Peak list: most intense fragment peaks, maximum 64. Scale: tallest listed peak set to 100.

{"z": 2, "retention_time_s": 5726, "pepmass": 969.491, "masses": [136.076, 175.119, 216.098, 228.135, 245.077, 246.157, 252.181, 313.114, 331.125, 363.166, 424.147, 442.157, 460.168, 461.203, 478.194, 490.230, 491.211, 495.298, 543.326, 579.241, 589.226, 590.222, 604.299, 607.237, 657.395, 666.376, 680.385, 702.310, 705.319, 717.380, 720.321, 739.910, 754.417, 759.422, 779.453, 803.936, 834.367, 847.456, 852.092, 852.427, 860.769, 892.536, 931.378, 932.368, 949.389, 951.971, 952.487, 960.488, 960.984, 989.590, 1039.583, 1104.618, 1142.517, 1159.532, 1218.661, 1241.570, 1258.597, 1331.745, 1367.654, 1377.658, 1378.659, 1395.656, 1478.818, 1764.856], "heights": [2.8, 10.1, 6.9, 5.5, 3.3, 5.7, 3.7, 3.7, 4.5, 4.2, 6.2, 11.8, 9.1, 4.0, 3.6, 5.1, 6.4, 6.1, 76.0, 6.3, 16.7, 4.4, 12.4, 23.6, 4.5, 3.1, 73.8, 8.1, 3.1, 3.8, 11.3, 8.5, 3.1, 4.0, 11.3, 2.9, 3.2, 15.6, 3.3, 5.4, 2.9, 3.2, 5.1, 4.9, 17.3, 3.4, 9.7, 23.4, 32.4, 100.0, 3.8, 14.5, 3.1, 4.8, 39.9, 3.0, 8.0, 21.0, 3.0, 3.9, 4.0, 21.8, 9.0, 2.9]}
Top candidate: EDSQFINDPLVHPSIAR
Match probability: 0.99
Mods: none
Formula: C85H132N24O28
Backbone bonds with an ion: 13 of 16
Stretches of unproven order: E1-D2, P13-I15
Identified fragments: y1 175.119, internal SQ 216.098, internal IN 228.135, b2 245.077, y2 246.157, internal DSQ-H2O 313.114, internal DSQ 331.125, internal SQF 363.166, b4-H2O 442.157, b4 460.168, internal DSQF 478.194, internal FIND 490.230, y9^2+ 495.298, y5 543.326, a5 579.241, b5-H2O 589.226, b5 607.237, y12^2+ 666.376, y6 680.385, b6-H2O 702.310, b6 720.321, y13^2+ 739.910, y7 779.453, y14^2+ 803.936, b7 834.367, y15^2+ 847.456, y8 892.536, b8-H2O 931.378, b8-NH3 932.368, b8 949.389, parent-H2O^2+ 960.488, parent-NH3^2+ 960.984, y9 989.590, y10 1104.618, b10 1159.532, y11 1218.661, b11-NH3 1241.570, b11 1258.597, y12 1331.745, a12 1367.654, b12 1395.656, y13 1478.818

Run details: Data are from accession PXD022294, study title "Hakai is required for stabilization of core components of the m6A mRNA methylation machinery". The biological source of the sample is Drosophila melanogaster. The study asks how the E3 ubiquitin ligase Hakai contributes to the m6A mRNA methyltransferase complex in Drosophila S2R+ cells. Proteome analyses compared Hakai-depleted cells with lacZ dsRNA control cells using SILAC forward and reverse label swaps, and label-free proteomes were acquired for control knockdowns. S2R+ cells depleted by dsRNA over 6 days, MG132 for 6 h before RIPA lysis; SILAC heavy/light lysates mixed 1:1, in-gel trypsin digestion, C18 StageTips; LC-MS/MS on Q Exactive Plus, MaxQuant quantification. Sample details: strain: S2R+; material: cells; silac mix: Hakai knockdown (heavy) vs lacZ control knockdown (light), forward. The proteins were cleaved with trypsin. MS/MS on Q Exactive Plus, fragmentation by HCD.